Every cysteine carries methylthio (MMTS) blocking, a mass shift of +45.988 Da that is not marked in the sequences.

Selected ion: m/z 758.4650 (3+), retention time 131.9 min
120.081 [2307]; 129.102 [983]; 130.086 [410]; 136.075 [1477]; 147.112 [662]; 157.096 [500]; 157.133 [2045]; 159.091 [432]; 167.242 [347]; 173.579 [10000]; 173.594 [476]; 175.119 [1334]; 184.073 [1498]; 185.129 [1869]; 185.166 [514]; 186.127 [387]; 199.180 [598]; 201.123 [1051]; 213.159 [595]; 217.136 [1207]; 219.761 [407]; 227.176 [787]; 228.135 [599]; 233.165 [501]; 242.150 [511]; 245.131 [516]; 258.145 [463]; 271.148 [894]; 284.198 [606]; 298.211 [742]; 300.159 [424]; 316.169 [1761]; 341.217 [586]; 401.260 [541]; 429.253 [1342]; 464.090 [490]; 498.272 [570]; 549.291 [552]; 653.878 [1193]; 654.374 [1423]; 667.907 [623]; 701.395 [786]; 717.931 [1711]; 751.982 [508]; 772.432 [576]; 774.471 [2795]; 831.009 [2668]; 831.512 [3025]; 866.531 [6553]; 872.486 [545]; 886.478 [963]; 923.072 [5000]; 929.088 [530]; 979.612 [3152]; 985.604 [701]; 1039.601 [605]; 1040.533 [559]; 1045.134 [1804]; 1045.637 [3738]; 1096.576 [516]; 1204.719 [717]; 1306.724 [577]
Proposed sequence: ALMLLALLTLFALLSRLTGSR
Est. probability: 0.90
PTMs: none
Elemental formula: C105H185N27O26S
Theoretical neutral mass: 2272.3705 Da
Matched intensity: 57%
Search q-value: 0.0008
Protein match: Voltage-gated monoatomic cation channel TMEM109 (Tmem109, Q3UBX0)
Residues: 186-206
Taxon: Mus musculus
Neutral mass: 2272.373 Da
Order not fixed by the main ion series: A1-L2, T9-S20
Fragment matches:
mz,ion
175.12,y_1
717.93,y_13++
774.47,y_14++
831.01,y_15++
866.53,y_16++
923.07,y_17++
979.61,y_18++
1045.13,y_19++
185.13,b_2
316.17,b_3
429.25,b_4
872.49,y_8-NH3
157.13,a_2
401.26,a_4
199.18,internal-LL-CO
201.12,internal-LS
217.14,internal-LM-CO
227.18,internal-LL
245.13,internal-LM
298.21,internal-LLA
120.08,immonium F
831.51,y_15++ M+1
1045.64,y_19++ M+1

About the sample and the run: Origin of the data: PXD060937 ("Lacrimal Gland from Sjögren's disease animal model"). Taxon: Mus musculus. Lacrimal glands lysed in 8 M urea buffer, sonicated; 200 µg protein digested with trypsin/Lys-C on S-Trap; nanoLC (C18, 120 min gradient) on Orbitrap Fusion, DDA top-20 HCD, label-free quantitation. Sample conditions: material: lacrimal gland; strain: BALB/c; health: healthy control; time: 38 weeks of age; extract: urea lysate, S-Trap tryptic digest. The sample was digested using trypsin. Spectra from Orbitrap Fusion ETD, fragmentation method HCD.